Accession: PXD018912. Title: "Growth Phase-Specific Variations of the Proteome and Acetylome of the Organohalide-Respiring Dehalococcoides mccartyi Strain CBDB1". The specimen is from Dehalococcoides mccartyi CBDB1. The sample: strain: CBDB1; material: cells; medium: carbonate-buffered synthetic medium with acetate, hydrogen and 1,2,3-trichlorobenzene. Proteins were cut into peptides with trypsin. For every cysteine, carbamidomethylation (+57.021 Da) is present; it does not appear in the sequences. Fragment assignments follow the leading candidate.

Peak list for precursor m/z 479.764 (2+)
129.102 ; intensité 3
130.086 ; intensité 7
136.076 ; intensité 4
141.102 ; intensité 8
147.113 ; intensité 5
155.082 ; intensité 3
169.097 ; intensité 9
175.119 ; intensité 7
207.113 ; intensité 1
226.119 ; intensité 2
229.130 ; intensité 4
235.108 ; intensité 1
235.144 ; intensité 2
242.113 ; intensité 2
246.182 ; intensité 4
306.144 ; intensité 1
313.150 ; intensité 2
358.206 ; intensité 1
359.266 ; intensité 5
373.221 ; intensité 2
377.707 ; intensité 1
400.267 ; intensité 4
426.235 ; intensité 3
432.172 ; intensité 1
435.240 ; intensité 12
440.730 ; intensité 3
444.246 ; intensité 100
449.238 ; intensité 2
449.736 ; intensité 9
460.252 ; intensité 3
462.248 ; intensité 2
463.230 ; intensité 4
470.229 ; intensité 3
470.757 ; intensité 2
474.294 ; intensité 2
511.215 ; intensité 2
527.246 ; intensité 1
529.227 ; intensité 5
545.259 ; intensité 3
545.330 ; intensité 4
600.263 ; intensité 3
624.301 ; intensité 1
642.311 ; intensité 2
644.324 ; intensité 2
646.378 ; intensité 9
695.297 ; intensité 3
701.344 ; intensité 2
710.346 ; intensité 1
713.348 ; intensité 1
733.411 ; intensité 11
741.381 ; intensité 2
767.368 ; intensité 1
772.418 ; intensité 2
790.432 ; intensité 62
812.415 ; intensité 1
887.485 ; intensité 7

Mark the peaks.
147.113: y1+ +K; 246.182: y2+ +V; 359.266: y3+ +I; 474.294: y4+ +D; 545.330: y5+ +A; 646.378: y6+ +T; 733.411: y7+ +S; 790.432: y8+ +G; 887.485: y9+ +P; 444.246: y9++; 169.097: b2+ +AP; 226.119: b3+ +G; 313.150: b4+ +S; 600.263: b7+ +TAD; 713.348: b8+ +I; 812.415: b9+ +V; 129.102: y1-H2O+; 130.086: y1-NH3+; 358.206: y7-H2O++; 772.418: y8-H2O+; 435.240: y9-H2O++; 141.102: a2+; 470.757: parent-H2O++; 155.082: internal PG; 242.113: internal PGS; 529.227: internal PGSTAD

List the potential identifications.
{"APGSTADIVK": 0.99}

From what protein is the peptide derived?
Myo-inositol-1-phosphate synthase family protein (cbdbA943, A0A916NZD4), residues 111 to 120.

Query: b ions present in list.
b2, b3, b4, b7, b8 and b9.

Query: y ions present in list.
y1, y2, y3, y4, y5, y6, y7, y8 and y9.